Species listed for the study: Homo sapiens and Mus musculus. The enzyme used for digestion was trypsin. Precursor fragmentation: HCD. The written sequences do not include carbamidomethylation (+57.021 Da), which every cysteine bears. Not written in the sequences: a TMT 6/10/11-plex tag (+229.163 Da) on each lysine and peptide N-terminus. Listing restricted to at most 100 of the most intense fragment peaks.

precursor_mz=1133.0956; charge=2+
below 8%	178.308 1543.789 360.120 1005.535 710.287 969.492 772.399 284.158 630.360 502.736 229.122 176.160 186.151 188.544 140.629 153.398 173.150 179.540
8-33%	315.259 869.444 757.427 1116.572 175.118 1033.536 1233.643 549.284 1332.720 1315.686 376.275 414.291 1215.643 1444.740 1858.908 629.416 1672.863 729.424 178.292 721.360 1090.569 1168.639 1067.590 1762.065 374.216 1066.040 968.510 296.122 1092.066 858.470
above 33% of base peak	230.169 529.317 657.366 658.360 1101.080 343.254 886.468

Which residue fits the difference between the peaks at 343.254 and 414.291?
Difference 71.037, in line with alanine (A) (residue mass 71.037).

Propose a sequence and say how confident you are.
IADEVEFTVVPDM(ox)LSAQR
Confidence: good

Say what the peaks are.
cleaved tag = 230.169 | b3 = 529.317 | y6-CH4SO = 657.366 | b4 = 658.360 | precursor-CH4SO²⁺ = 1101.080 | b1 = 343.254 | b6 = 886.468 | a1 = 315.259 | y8-CH4SO = 869.444 | b5 = 757.427 | b8-H2O = 1116.572 | y1 = 175.118 | b7 = 1033.536 | b9 = 1233.643 | b10 = 1332.720 | b2 = 414.291 | b9-H2O = 1215.643 | y13-CH4SO = 1444.740 | y17-CH4SO = 1858.908 | y6 = 721.360 | y3 = 374.216 | y9-CH4SO = 968.510 | a6 = 858.470 | internal-PDM(ox) = 360.120 | a7 = 1005.535 | a4 = 630.360

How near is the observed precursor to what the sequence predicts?
The computed m/z is 1133.0853; the error is therefore +9.0 ppm.

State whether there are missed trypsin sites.
Count: 0.

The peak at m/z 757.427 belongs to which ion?
m/z 757.427 corresponds to b5, i.e. the first 5 residues (IADEV), charge 1+.